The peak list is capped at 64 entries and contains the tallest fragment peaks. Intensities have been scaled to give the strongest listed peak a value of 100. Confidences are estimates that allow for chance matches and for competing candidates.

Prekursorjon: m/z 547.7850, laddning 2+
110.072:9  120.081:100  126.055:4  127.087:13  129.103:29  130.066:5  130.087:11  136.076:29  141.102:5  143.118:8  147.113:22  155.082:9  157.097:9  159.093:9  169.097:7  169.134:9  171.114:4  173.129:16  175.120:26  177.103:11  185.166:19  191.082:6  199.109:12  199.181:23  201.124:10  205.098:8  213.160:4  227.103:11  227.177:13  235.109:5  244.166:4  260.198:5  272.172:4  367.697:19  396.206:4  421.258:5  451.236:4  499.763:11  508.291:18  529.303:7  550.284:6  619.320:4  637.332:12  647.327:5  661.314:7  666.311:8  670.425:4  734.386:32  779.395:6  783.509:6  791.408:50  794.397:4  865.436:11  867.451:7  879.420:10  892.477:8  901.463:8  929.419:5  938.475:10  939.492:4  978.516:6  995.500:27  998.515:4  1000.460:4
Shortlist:
1. VGFGPESVFR (very strong, 99%)
PTMs: none
Calculated mass: 1093.5556 Da
Explained intensity: 53%
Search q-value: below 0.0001
Residues the ladder does not order: V8-F9
Peaks accounted for: 120.081 is immonium F, 791.408 is y7, 734.386 is y6, 129.103 is a2, 995.500 is y9, 175.120 is y1, 367.697 is y6²⁺, 508.291 is y4, 127.087 is int(GP-CO), 637.332 is y5, 199.109 is int(PE-CO), 227.103 is int(PE), 177.103 is int(GF-CO), 938.475 is y8, 157.097 is b2, 155.082 is int(GP), 205.098 is int(GF), 421.258 is y3, 619.320 is y5-H2O, 396.206 is y7²⁺

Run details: Digestion enzyme: trypsin. Acquired with HCD fragmentation.